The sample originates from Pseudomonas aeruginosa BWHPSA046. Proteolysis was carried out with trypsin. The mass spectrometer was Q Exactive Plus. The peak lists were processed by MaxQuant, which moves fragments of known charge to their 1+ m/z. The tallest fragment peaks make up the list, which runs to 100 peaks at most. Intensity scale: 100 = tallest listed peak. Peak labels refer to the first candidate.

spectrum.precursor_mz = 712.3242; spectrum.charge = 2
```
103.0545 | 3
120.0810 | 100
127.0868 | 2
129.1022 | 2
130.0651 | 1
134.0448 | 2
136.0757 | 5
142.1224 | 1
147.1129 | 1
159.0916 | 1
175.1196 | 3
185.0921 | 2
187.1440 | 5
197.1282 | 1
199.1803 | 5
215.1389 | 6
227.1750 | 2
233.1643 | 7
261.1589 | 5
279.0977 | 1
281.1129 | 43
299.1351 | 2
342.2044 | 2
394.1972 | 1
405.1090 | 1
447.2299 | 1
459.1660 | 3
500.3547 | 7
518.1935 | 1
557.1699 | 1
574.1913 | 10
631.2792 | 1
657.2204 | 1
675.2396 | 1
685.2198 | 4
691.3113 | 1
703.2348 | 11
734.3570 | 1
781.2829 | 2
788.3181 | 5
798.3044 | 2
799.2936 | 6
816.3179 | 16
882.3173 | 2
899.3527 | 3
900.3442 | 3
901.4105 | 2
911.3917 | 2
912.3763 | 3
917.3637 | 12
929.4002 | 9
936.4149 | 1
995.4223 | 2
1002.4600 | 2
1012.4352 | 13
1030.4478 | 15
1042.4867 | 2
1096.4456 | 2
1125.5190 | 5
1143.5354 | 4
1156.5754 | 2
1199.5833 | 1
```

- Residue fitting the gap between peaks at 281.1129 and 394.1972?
  Measured gap 113.0843 versus residue mass 113.0841: a match to leucine or isoleucine (L/I).

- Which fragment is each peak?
  y1 (134.04), y2 (281.11), y3 (394.20), b2 (215.14), b7 (788.32), b8 (917.36), b9 (1030.45), b10 (1143.54), b2-H2O (197.13), b8-H2O (899.35), b8-NH3 (900.34), b9-H2O (1012.44), b10-H2O (1125.52), a2 (187.14), a9 (1002.46), int(PS) (185.09), int(LL-CO) (199.18), int(LL) (227.18), int(LF-CO) (233.16), int(LF) (261.16), int(PSN) (299.14), int(C(cam)DE) (405.11), int(PSNC(cam)) (459.17), int(C(cam)DEL) (518.19), int(PSNC(cam)D) (574.19), int(PSNC(cam)DE) (703.23), F immonium (120.08)

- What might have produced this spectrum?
  LTPSNC(cam)DELLFD
Confidence: 99%

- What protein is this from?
  Arginine deiminase (arcA, P13981), residues 32 to 43.

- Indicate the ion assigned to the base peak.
  The peak at m/z 120.0810 is F immonium: the immonium ion of phenylalanine.